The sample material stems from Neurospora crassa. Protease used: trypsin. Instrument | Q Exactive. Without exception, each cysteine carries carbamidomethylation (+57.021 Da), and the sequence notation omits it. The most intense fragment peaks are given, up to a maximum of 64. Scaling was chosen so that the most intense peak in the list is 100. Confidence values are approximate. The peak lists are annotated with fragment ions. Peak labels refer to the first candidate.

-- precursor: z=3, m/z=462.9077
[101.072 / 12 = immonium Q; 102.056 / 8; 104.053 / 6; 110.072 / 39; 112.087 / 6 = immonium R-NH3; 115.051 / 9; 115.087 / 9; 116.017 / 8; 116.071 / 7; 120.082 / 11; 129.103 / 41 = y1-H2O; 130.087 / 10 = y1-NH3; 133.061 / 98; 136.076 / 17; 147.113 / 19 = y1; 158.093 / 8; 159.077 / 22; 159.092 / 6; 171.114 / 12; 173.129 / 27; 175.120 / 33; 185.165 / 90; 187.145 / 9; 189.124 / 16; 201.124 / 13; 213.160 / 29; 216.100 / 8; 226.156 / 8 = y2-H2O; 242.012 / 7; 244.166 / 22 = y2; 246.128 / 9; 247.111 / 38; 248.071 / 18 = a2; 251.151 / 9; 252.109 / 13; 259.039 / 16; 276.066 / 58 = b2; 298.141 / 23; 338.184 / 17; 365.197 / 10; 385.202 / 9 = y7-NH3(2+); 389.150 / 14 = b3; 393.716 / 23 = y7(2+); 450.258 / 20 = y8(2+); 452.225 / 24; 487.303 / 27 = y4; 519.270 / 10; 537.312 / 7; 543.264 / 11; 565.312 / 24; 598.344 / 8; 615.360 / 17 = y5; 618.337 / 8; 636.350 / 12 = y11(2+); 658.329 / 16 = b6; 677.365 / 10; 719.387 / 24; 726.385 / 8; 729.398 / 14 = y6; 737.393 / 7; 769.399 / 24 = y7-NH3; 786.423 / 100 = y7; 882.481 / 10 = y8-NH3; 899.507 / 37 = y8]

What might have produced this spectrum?
DCLVIGNQSRPK
Estimated confidence: confident, 99%
Other candidates: none